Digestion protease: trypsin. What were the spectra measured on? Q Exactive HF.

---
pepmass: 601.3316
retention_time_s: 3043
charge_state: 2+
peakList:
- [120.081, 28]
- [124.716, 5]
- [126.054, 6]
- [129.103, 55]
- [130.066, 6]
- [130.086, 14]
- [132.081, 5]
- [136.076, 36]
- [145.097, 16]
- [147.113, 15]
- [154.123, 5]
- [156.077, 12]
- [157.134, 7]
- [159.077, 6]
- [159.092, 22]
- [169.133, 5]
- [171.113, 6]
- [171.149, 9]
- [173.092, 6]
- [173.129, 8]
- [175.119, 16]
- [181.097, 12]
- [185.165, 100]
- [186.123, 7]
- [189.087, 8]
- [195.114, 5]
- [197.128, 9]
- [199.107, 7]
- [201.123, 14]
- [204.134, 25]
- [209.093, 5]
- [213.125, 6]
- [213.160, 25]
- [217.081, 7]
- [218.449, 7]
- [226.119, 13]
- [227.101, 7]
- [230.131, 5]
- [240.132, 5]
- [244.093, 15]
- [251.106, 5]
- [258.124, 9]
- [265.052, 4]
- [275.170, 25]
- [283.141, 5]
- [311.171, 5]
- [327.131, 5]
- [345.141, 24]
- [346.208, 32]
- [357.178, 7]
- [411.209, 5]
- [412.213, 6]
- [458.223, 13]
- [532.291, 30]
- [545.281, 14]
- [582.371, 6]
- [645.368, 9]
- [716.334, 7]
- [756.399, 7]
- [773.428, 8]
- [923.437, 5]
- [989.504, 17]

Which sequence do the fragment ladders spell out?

From precursor m/z 601.3316 and charge 2+, the neutral mass comes to 1200.649 Da.

y series, read from the C-terminus, beginning at water plus a proton (19.018):
y1 147.113: +128.095 = K
y2 204.134: +57.021 = G
y3 275.170: +71.036 = A
y4 346.208: +71.038 = A
y5 532.291: +186.083 = W
y6 645.368: +113.077 = L/I
y7 773.428: +128.060 = Q
y9 989.504: +216.076 = a gap (could be C + L/I, or D + T, or E + S, in either order)
The whole peptide (MH+) lies 212.15 above the last y ion, matching a gap (could be L/I + V, in either order)

Together the steps give (212.15 Da)(216.076 Da)QLWAAGK, with each open stretch written as its mass. Read L as L or I.

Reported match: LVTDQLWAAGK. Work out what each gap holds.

LV accounts for the 212.15 gap (calc. 212.152).
TD accounts for the 216.076 gap (calc. 216.075).
The whole peptide comes to 1200.650 Da, against 1200.649 measured.

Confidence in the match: high
Peak annotations: 129.10 is y1-H2O | 130.09 is y1-NH3 | 147.11 is y1 | 159.09 is imm. W | 173.13 is VT-CO internal | 185.17 is a2 | 186.12 is y2-H2O | 189.09 is TD-CO internal | 201.12 is VT internal | 204.13 is y2 | 213.16 is b2 | 217.08 is TD internal | 230.13 is WA-CO internal | 244.09 is DQ internal | 258.12 is WA internal | 275.17 is y3 | 327.13 is TDQ-H2O internal | 345.14 is TDQ internal | 346.21 is y4 | 357.18 is DQL internal | 458.22 is TDQL internal | 532.29 is y5 | 645.37 is y6 | 756.40 is y7-NH3 | 773.43 is y7 | 989.50 is y9